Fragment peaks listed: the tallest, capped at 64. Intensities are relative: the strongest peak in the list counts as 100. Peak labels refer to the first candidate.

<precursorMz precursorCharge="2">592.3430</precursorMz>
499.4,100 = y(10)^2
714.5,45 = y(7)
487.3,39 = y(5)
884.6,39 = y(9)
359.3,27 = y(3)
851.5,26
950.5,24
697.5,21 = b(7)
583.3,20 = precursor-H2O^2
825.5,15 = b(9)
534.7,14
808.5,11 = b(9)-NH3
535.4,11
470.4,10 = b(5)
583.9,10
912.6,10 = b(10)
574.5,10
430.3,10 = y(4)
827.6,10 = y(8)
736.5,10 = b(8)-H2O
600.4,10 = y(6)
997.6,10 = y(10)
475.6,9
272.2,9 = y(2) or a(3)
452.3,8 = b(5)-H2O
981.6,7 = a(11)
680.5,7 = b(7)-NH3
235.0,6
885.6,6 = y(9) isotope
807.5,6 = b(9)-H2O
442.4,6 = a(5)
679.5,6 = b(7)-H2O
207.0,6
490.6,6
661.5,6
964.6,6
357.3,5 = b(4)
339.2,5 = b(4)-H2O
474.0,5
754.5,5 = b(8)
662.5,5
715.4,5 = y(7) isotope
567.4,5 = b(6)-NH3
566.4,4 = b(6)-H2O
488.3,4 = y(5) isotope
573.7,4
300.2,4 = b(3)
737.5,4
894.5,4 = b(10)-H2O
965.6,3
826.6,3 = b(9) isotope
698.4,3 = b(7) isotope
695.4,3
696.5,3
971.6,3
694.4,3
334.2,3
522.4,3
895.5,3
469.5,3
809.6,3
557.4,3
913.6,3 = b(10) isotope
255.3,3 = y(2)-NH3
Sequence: SVIGINIGASPR
Certainty: 0.99
PTMs: none
Formula: C51H90N16O16
Calculated monoisotopic mass: 1182.6721 Da
Bond coverage: 9 of 11
Order not shown by the fragments: S1-V2, P11-R12

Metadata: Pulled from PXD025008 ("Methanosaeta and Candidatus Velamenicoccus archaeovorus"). Recorded for this sample: run type: fraction series; organism: Methanosaeta and Candidatus Velamenicoccus archaeovorus (enrichment culture); material: cells; medium: methanogenic medium with limonene as carbon source; extract: 10 000 S pellet (10kS cells); fraction: gel slice 01. The protein sample was treated with trypsin for digestion. Fragmentation: CID; instrument: LTQ Orbitrap Velos. Fragment m/z values are accurate only to about 0.5.